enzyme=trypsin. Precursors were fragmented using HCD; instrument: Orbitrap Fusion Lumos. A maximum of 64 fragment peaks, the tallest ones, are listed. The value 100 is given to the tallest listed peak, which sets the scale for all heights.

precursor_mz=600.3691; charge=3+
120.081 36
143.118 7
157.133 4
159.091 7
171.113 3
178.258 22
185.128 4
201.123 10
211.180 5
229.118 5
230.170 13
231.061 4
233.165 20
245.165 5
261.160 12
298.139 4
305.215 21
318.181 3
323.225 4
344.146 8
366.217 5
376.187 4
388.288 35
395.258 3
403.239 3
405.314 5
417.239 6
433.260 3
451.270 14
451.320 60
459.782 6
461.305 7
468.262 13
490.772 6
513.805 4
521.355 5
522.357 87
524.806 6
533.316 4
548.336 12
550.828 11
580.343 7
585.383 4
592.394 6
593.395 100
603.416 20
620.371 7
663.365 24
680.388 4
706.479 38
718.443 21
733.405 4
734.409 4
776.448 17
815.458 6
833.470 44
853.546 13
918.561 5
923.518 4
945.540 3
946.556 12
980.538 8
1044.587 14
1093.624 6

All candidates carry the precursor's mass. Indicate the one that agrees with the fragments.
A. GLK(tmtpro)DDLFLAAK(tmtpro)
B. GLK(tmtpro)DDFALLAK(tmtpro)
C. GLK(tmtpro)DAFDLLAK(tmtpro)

A, peptide GLK(tmtpro)DDLFLAAK(tmtpro).

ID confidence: very strong, 99%
Interpreted peaks:
- 120.08: imm. F
- 143.12: a2
- 157.13: int. LA-CO
- 171.11: b2
- 185.13: int. LA
- 201.12: int. DL-CO
- 229.12: int. DL
- 231.06: int. DD
- 233.17: int. LF-CO
- 261.16: int. LF
- 305.22: whole tag
- 344.15: int. DDL
- 376.19: int. DLF
- 417.24: b5(2+)
- 451.32: y1
- 522.36: y2
- 548.34: int. K(tmtpro)D
- 593.40: y3
- 603.42: b3
- 663.37: int. K(tmtpro)DD
- 706.48: y4
- 718.44: b4
- 776.45: int. LK(tmtpro)DD
- 815.46: b5-H2O
- 833.47: b5
- 853.55: y5
- 918.56: a6
- 946.56: b6
- 1093.62: b7